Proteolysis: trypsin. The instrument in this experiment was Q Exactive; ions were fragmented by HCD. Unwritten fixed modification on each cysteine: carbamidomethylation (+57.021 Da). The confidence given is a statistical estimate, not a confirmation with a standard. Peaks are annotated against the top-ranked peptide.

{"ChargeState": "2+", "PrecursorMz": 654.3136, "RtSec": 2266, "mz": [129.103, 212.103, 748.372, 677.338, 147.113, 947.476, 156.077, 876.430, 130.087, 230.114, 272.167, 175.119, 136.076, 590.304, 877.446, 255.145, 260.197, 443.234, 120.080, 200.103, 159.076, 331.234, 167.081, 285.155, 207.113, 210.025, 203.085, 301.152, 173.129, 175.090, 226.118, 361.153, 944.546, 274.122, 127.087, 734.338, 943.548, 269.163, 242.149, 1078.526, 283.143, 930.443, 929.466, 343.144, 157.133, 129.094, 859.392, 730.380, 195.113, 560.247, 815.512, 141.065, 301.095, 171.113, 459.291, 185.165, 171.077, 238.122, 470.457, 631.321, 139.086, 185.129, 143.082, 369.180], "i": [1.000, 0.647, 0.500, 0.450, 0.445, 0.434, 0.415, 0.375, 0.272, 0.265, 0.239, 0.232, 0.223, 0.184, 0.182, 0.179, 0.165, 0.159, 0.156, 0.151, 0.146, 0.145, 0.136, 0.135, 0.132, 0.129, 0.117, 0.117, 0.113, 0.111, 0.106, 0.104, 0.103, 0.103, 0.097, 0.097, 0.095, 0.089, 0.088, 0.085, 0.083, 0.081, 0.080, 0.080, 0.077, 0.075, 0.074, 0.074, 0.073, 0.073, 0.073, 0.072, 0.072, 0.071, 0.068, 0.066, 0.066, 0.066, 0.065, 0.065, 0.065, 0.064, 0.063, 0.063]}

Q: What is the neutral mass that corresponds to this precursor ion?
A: 1306.613 Da, obtained as 2 × (m/z − 1.00728).

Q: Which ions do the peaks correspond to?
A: 175.119 [y1] | 272.167 [y2] | 443.234 [y4] | 590.304 [y5] | 677.338 [y6] | 748.372 [y7] | 876.430 [y8] | 947.476 [y9] | 159.076 [b2] | 230.114 [b3] | 361.153 [b4] | 560.247 [b6] | 255.145 [y2-NH3] | 859.392 [y8-NH3] | 929.466 [y9-H2O] | 930.443 [y9-NH3] | 141.065 [b2-H2O] | 212.103 [b3-H2O] | 343.144 [b4-H2O] | 175.090 [int(AM-CO)] | 200.103 [int(AQ)] | 203.085 [int(AM)] | 274.122 [int(AMA)] | 120.080 [imm. F]

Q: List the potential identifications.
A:
1. ASAMAQASFGNPR (confidence 99%)